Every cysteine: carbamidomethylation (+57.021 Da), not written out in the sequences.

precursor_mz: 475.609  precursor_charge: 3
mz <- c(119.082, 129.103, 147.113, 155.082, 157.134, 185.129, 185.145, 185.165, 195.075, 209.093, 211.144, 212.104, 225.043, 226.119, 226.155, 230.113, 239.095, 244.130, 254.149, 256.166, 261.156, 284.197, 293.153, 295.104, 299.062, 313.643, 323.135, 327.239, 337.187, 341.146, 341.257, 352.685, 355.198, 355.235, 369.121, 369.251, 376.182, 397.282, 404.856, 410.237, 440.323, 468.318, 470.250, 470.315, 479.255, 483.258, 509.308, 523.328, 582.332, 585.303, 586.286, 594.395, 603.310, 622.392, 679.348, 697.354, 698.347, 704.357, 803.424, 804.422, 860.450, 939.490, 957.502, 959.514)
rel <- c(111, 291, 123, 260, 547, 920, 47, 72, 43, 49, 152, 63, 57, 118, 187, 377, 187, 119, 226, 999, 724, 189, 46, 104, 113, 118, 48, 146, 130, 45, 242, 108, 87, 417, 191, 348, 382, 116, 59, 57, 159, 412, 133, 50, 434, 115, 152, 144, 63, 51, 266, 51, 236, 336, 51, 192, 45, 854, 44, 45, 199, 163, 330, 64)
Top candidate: LAALVPGVTQVDNK - 99%
Modifications: none; Formula: C63H109N17O20; Calculated monoisotopic mass: 1423.8035 Da; Share of listed intensity explained: 78%; Protein match: Ribosome assembly protein METTL17, mitochondrial (METTL17, Q9H7H0)
Matched peaks: [(147.113, "y1 +K"), (261.156, "y2 +N"), (376.182, "y3 +D"), (603.310, "y5 +QV"), (704.357, "y6 +T"), (352.685, "y6(2+)"), (803.424, "y7 +V"), (860.450, "y8 +G"), (957.502, "y9 +P"), (479.255, "y9(2+)"), (185.129, "b2 +LA"), (256.166, "b3 +A"), (369.251, "b4 +L"), (468.318, "b5 +V"), (622.392, "b7 +PG"), (129.103, "y1-18"), (244.130, "y2-17"), (585.303, "y5-18"), (586.286, "y5-17"), (293.153, "y5-18(2+)"), (939.490, "y9-18"), (470.250, "y9-18(2+)"), (157.134, "a2"), (341.257, "a4"), (440.323, "a5"), (594.395, "a7"), (155.082, "internal PG"), (212.104, "internal TQ-18"), (230.113, "internal TQ"), (254.149, "internal VPG"), (284.197, "internal ALV"), (355.198, "internal PGVT"), (355.235, "internal AALV"), (483.258, "internal PGVTQ"), (804.422, "y7 M+1")]

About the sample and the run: Sample species: Homo sapiens. For these spectra the fragmentation method was HCD.